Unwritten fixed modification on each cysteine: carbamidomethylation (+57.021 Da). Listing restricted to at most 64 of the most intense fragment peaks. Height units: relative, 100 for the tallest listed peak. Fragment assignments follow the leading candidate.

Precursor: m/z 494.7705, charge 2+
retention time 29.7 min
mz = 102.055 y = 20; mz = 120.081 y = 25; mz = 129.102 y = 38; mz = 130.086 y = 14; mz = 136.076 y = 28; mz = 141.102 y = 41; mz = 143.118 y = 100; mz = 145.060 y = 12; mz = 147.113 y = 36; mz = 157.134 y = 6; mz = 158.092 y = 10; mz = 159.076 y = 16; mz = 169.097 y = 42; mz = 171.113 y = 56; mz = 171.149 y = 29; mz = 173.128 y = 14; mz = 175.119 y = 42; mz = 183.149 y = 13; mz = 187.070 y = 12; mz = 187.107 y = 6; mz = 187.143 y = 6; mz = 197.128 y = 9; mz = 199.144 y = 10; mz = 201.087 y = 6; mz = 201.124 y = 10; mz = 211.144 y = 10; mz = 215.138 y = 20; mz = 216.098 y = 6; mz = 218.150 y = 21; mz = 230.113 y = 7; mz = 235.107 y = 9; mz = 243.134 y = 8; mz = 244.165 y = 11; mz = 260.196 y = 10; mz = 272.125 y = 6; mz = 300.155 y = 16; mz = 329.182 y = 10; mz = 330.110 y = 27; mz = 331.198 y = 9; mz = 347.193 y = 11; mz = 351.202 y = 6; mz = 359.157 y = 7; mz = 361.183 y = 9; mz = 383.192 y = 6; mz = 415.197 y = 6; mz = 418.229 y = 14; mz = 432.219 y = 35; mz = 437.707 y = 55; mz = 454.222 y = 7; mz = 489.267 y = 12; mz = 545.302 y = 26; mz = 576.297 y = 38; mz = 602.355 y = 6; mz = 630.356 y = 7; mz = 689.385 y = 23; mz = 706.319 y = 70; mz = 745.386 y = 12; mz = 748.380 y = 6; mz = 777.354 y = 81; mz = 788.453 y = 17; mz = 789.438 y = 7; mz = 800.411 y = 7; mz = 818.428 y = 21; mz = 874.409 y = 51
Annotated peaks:
- 147.11: y1
- 218.15: y2
- 347.19: y3
- 418.23: y4
- 489.27: y5
- 576.30: y6
- 689.39: y7
- 818.43: y8
- 171.11: b2
- 300.16: b3
- 129.10: y1-H2O
- 130.09: y1-NH3
- 201.12: y2-NH3
- 329.18: y3-H2O
- 800.41: y8-H2O
- 143.12: a2
- 230.11: int. SAA
- 272.13: int. AAQ(+0.98)
- 359.16: int. SAAQ(+0.98)
- 102.06: immonium E
Assignment: GLELSAAQ(+0.98)AK [very strong]
Elemental formula: C42H73N11O16; Theoretical neutral mass: 987.5237 Da; Intensity explained: 36%; Backbone bonds with an ion: 8 of 9; Order taken from the database: G1-L2

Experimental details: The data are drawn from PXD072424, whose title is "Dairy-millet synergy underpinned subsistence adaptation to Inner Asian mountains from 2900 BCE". The sample: organism: Homo sapiens; material: dental calculus; extract: EDTA demineralization, FASP tryptic digest. Enzyme: trypsin. Acquisition instrument: Q Exactive HF.